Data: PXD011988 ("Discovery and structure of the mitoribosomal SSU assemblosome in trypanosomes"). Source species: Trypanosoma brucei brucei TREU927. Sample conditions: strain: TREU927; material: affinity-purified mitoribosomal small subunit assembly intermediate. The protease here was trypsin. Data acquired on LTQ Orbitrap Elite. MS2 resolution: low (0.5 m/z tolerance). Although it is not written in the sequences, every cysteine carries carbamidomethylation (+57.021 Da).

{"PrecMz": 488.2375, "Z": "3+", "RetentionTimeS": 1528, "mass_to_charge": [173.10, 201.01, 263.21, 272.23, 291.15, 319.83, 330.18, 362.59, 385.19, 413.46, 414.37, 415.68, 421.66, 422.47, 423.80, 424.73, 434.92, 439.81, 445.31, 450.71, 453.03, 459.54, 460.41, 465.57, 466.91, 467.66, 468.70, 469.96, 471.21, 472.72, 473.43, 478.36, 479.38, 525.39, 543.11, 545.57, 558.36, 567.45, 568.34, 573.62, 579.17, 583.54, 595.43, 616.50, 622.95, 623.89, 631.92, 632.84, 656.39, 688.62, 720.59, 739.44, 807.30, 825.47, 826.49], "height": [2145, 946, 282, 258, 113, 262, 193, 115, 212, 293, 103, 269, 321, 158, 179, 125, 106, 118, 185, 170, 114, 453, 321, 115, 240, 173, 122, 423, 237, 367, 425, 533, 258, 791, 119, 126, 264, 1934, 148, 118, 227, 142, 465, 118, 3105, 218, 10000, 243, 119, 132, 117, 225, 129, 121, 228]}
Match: SLECSFTLPHSGK 99%
Monoisotopic mass: 1461.6922 Da
Error: -1.1 ppm
Explained intensity: 69%
Backbone bonds with an ion: 5 of 12
Protein match: Mitochondrial RNA binding complex 1 subunit (Tb03.30P12.70, Q57ZF2)
Residues: 285-297
Residues the ladder does not order: S1-L2, C4-F6, P9-K13
Marked peaks:
m/z 525.39: y5
m/z 263.21: y5 2+
m/z 319.83: y6 2+
m/z 739.44: y7
m/z 567.45: y10 2+
m/z 631.92: y11 2+
m/z 201.01: b2
m/z 413.46: b7 2+
m/z 469.96: b8 2+
m/z 622.95: y11-H2O 2+
m/z 173.10: a2